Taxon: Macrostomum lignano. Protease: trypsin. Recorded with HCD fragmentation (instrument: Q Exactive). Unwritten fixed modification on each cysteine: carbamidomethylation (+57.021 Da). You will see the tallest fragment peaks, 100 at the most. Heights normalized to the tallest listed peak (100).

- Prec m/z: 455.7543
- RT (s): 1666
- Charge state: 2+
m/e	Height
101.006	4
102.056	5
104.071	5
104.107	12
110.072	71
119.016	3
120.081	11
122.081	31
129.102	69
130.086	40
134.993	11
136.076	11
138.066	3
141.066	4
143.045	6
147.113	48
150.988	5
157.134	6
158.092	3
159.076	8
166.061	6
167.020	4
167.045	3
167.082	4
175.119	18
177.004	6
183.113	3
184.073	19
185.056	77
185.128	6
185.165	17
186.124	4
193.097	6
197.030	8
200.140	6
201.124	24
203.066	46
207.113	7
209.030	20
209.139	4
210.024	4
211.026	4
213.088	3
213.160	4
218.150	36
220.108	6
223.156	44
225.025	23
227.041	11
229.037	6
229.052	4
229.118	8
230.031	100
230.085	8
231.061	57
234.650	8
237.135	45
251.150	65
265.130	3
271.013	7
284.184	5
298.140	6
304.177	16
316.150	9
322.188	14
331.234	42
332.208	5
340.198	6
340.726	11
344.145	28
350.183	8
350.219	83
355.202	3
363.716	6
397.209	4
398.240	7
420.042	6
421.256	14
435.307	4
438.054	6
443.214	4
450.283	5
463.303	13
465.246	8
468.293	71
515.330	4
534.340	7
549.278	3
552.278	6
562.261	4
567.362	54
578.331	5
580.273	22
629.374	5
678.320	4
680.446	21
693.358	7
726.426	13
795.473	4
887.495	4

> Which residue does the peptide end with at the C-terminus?
Lysine [K].

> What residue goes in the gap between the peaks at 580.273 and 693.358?
gap=113.085; residue=leucine or isoleucine (L/I); residue mass=113.084

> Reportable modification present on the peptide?
No, none to report.

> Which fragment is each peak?
Imm-H 110.072, y1-H2O 129.102, y1-NH3 130.086, y1 147.113, y2-H2O 200.140, y2-NH3 201.124, a2 203.066, y2 218.150, b2 231.061, y4²⁺ 234.650, y5²⁺ 284.184, a3 316.150, internal-HIA 322.188, y3 331.234, y6²⁺ 340.726, b3 344.145, internal-LVH 350.219, y7²⁺ 398.240, internal-VHIA 421.256, b4 443.214, y4-H2O 450.283, internal-LVHI 463.303, internal-DLVH 465.246, y4 468.293, a5 552.278, b5-H2O 562.261, y5 567.362, b5 580.273, y6 680.446, b6 693.358, y7 795.473

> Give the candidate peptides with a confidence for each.
1. DDLVHIAK (confidence 99%)